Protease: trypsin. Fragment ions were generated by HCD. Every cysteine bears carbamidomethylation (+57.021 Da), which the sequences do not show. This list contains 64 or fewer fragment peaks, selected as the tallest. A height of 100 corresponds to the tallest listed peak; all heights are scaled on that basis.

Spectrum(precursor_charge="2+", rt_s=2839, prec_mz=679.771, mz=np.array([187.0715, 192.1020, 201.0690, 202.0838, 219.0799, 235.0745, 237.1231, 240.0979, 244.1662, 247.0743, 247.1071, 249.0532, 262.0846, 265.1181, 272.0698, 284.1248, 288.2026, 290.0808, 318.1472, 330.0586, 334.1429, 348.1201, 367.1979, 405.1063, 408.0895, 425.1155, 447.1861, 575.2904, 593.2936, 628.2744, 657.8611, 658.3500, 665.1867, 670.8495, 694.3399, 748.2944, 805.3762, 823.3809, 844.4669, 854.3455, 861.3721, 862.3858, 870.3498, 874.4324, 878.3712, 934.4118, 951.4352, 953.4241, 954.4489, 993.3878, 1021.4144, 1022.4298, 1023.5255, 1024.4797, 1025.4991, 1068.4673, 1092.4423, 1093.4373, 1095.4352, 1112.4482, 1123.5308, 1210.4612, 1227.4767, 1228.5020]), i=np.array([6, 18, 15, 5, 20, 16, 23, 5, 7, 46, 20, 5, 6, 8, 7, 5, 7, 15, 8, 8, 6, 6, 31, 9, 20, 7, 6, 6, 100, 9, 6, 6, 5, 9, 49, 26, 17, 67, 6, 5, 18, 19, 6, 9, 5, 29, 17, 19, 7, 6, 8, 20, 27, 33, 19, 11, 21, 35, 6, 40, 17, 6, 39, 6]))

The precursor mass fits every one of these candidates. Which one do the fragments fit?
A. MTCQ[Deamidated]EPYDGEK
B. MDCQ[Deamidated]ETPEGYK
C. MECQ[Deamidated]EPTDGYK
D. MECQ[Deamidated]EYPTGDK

Answer: B
b and y ions matched to peaks: 1 for A, 8 for B, 2 for C and 1 for D.

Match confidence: almost certain
Labelled peaks: {"367.1979": "y3", "593.2936": "y5", "694.3399": "y6", "823.3809": "y7", "1112.4482": "y9", "1227.4767": "y10", "247.0743": "b2", "665.1867": "b5", "575.2904": "y5-H2O", "805.3762": "y7-H2O", "934.4118": "y8-H2O", "1095.4352": "y9-NH3", "1210.4612": "y10-NH3", "219.0799": "a2", "187.0715": "int EG", "262.0846": "int CQ[Deamidated]-CO", "284.1248": "int PEG", "290.0808": "int CQ[Deamidated]", "405.1063": "int DCQ[Deamidated]", "447.1861": "int PEGY"}